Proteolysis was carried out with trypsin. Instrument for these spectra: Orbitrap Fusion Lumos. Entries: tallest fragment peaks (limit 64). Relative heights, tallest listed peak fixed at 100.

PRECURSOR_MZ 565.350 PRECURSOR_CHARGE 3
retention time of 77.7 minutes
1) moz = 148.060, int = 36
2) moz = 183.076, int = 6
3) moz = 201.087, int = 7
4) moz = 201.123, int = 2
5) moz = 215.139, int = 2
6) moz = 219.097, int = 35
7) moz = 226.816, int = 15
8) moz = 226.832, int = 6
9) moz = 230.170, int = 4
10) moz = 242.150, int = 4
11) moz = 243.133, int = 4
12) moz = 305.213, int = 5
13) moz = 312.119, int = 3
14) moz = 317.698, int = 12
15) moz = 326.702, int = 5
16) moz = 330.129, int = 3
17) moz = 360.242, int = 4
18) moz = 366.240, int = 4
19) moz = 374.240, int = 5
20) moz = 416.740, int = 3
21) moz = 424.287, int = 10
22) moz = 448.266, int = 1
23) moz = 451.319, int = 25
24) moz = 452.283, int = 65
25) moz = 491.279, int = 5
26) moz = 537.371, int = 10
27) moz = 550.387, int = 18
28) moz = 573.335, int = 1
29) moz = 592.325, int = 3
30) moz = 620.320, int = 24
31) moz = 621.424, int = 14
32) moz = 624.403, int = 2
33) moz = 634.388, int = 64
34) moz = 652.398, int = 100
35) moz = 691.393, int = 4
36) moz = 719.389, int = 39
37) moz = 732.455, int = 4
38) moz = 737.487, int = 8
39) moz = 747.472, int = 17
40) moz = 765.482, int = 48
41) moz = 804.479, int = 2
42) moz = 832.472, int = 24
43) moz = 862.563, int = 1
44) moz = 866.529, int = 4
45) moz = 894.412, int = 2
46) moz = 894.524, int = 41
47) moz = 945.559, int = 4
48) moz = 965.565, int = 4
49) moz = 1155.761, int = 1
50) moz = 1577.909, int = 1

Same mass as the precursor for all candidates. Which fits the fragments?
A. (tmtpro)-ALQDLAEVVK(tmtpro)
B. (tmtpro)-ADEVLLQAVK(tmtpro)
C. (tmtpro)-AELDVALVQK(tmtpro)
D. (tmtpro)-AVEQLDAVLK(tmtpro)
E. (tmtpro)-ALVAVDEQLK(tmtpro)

Answer B: (tmtpro)-ADEVLLQAVK(tmtpro).

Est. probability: 99%
Fragment annotation: 719.389: b4, 451.319: y1, 832.472: b5, 620.320: b3, 550.387: y2, 621.424: y3, 305.213: cleaved tag, 491.279: b2, 732.455: y4-17, 945.559: b6, 691.393: a4, 592.325: a3, 804.479: a5, 862.563: y5